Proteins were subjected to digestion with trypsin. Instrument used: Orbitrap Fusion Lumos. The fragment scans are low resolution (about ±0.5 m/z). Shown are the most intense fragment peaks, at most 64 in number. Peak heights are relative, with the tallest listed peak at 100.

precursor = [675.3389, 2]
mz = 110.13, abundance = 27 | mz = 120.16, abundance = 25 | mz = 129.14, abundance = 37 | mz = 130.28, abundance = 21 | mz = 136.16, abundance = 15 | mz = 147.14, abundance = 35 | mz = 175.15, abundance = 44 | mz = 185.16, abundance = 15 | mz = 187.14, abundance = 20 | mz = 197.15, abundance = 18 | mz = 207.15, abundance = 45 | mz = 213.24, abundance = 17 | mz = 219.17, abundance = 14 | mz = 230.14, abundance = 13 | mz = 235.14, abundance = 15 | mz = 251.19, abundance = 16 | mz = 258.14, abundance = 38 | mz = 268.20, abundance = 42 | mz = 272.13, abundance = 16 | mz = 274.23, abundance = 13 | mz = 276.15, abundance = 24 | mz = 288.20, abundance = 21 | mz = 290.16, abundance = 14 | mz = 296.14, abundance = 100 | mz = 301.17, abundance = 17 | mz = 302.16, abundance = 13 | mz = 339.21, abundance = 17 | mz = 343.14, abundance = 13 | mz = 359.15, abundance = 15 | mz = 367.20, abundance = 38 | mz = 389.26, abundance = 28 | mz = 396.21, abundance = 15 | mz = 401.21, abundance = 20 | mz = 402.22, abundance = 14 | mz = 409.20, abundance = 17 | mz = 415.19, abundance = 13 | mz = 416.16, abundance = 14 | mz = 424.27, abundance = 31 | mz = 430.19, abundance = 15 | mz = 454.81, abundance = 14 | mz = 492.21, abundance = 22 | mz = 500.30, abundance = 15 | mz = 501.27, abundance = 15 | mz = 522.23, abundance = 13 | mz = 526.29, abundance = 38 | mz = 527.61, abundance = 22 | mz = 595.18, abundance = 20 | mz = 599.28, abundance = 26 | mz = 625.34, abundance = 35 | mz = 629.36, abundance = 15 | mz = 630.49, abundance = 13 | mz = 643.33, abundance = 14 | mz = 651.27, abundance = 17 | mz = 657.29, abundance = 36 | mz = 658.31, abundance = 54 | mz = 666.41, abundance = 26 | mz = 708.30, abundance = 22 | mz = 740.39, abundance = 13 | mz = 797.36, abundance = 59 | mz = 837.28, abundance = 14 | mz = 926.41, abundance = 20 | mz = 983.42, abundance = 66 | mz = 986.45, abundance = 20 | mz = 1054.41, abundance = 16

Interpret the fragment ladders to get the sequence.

The precursor appears at m/z 675.3389 with charge 2+; its neutral mass is 1348.663 Da.

y series, read from the C-terminus, beginning at water plus a proton (19.018):
y1 147.14: +128.12 = K/Q
y2 276.15: +129.01 = E
y3 389.26: +113.11 = L/I
y4 526.29: +137.03 = H
y5 625.34: +99.05 = V
y6 740.39: +115.05 = D
y7 797.36: +56.97 = G
y8 926.41: +129.05 = E
y9 983.42: +57.01 = G
y10 1054.41: +70.99 = A
Step from the last y ion to MH+: 295.26 = a gap, left open

Reading the b ions from the N-terminus, with a proton (1.007) as the start:
b? 296.14: +295.13 = a gap, left open
b? 367.20: +71.06 = A
b? 424.27: +57.07 = G

Combined: (295.13 Da)AGEGDVHLE(K/Q). These steps give only the mass of each gap. L = Leu or Ile.

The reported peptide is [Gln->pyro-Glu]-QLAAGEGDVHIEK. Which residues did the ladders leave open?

295.13 Da is [Gln->pyro-Glu]-QLA, whose residues add up to 295.153.
Its calculated mass is 1348.662 Da, and the precursor gives 1348.663.

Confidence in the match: 99%
Peaks accounted for: b3+ (296.14), y9+ (983.42), y7+ (797.36), b2-H2O+ (207.15), a3+ (268.20), y2-H2O+ (258.14), y4+ (526.29), b4+ (367.20), y1-H2O+ (129.14), y5+ (625.34), y1+ (147.14), b5+ (424.27), y3+ (389.26), imm(H) (110.13), parent-H2O++ (666.41), y2+ (276.15), y9++ (492.21), b8-NH3+ (708.30), y8+ (926.41), a2+ (197.15), a4+ (339.21), y10+ (1054.41), a5+ (396.21), y6+ (740.39)